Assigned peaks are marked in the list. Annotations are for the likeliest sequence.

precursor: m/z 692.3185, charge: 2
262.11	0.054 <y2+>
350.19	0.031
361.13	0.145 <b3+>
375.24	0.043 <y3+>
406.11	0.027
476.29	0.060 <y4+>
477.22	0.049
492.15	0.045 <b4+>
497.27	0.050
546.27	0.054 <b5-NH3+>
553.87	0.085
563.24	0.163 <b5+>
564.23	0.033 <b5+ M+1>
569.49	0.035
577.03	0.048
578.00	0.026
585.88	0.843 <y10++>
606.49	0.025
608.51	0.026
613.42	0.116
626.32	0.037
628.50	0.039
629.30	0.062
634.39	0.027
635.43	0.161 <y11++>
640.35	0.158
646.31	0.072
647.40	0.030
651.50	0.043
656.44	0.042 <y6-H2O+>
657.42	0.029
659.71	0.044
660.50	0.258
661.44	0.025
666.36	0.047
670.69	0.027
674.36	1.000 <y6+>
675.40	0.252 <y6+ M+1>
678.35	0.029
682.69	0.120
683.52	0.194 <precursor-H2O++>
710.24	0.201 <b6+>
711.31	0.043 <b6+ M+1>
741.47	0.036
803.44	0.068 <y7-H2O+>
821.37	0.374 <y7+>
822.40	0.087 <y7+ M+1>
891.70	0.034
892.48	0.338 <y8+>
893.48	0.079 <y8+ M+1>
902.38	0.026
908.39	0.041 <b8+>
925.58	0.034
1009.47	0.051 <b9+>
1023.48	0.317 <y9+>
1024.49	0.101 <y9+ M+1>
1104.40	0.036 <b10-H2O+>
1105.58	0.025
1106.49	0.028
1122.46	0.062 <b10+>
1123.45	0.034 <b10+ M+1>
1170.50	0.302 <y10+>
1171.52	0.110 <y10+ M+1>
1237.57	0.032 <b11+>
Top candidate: NVM(+15.99)MAM(+15.99)PTTIDK
How sure: 99%
Modified residues: oxidation on M3 and oxidation on M6
Intensity explained: 75%
Order taken from the database: P7-T8

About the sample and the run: The proteins had been digested by trypsin. The spectra come from LTQ Orbitrap Velos, and fragmentation was by CID. The fragment scans are low resolution (about ±0.5 m/z).